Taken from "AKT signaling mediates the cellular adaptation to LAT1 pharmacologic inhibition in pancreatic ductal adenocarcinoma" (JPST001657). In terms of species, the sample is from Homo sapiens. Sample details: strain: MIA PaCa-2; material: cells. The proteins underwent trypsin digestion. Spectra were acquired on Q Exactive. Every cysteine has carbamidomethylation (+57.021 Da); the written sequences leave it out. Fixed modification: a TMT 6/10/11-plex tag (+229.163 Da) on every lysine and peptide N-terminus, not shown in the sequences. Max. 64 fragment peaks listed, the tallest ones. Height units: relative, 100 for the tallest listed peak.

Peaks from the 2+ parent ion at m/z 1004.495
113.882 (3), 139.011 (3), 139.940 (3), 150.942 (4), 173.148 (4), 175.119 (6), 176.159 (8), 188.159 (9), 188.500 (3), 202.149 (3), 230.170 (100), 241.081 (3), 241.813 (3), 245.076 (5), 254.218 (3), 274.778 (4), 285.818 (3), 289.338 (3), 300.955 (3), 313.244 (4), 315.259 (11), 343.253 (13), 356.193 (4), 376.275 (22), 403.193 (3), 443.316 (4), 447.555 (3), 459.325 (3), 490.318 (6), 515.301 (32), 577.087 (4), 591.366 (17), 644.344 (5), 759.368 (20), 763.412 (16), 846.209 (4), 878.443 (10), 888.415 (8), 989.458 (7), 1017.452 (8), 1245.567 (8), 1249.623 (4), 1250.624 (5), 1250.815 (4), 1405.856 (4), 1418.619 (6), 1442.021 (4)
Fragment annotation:
* 376.275 = y1 +K
* 490.318 = y2 +N
* 591.366 = y3 +T
* 763.412 = y5 +GD
* 878.443 = y6 +D
* 343.253 = b1 +L
* 515.301 = b3 +GD
* 644.344 = b4 +E
* 759.368 = b5 +D
* 888.415 = b6 +E
* 1017.452 = b7 +E
* 1245.567 = b9 +ID
* 315.259 = a1
* 989.458 = a7
* 245.076 = internal DE
* 230.170 = cleaved tag
Proposed peptides:
  LGDEDEEIDGDTNK (0.99)
PTMs: only the fixed ones
Matched intensity: 70%
Bonds covered: 11 of 13
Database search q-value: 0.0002
Protein: DNA polymerase alpha catalytic subunit (POLA1, P09884)
Residues: 816-829
Neutral mass: 2006.975 Da
Order taken from the database: G2-D3, G10-D11